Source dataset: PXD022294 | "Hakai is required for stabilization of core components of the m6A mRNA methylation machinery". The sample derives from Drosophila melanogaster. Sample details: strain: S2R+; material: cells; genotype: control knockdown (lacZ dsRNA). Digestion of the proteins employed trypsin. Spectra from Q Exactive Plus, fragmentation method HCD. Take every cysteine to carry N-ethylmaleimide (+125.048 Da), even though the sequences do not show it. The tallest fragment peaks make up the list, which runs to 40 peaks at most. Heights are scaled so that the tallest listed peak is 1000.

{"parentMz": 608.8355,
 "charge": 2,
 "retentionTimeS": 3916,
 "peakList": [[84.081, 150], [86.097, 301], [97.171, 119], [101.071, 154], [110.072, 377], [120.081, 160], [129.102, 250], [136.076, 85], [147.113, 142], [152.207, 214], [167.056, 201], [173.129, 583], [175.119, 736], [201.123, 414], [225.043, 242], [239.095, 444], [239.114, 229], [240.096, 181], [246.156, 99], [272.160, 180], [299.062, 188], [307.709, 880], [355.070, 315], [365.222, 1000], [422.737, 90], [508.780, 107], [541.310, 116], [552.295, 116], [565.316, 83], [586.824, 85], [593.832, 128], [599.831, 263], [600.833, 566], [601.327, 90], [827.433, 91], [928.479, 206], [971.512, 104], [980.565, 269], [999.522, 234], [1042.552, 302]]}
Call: SLATDDRVIAR [near certain]
PTMs: none; Elemental formula: C50H89N17O18; Calculated monoisotopic mass: 1215.6571 Da; Precursor mass error: -0.6 ppm; Matched intensity: 54%; Backbone bonds with an ion: 8 of 10; Source protein: Mitochondrial proton/calcium exchanger protein (Letm1, P91927); Position in protein: 382-392; Taxon: Drosophila melanogaster
Fragment annotation: 175.12 y1, 246.16 y2, 307.71 y5^2, 365.22 y6^2, 422.74 y7^2, 508.78 y9^2, 565.32 y10^2, 201.12 b2, 272.16 b3, 971.51 b9, 1042.55 b10, 827.43 y7-17, 928.48 y8-17, 999.52 y9-17, 173.13 a2, 599.83 p-18^2, 86.10 L/I immonium